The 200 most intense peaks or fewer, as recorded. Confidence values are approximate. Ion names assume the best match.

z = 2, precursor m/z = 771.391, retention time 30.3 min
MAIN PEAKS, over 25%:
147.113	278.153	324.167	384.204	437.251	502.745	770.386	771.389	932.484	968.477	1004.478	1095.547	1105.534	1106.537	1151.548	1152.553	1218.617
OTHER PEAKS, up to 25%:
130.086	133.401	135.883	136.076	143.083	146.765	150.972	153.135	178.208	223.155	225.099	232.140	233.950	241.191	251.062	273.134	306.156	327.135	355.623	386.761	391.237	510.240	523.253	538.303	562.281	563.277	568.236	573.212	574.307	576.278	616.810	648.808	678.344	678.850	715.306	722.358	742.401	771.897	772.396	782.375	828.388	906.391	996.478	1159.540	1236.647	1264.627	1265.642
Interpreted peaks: y1 +K (147.113) | y2 +M (278.153) | y3 +I (391.237) | y4 +F (538.303) | y6 +ED (782.375) | y8 +SV (968.477) | y9 +H (1105.534) | y10 +I (1218.617) | y11^2 +H (678.344) | b3 +VSH (324.167) | b4 +I (437.251) | b5 +H (574.307) | b9 (1004.478) | b9^2 (502.745) | b10 +F (1151.548) | b10^2 (576.278) | b11 +I (1264.627) | y1-17 (130.086) | b3-18 (306.156) | b7-18 (742.401) | precursor^2 (771.389) | internal SH (225.099) | y11^2 isotope (678.850) | precursor^2 isotope (771.897) | precursor^2 2nd isotope (772.396) | y9 isotope (1106.537) | b10 isotope (1152.553)
Rank 1: VSHIHSVEDFIMK
Assignment confidence: firm, 99%
Modified residues: none
Intensity explained: 61%
Backbone bonds with an ion: 9 of 12
Species: Flavobacterium johnsoniae
Stretches of unproven order: V1-S2, S6-V7, E8-D9

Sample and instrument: The biological source of the sample is Flavobacterium johnsoniae UW101. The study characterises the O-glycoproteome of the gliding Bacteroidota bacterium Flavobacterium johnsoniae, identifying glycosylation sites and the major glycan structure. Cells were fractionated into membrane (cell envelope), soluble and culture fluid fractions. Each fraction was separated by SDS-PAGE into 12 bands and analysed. Digestion was done with trypsin. The experiment used Orbitrap Fusion Lumos as its mass spectrometer.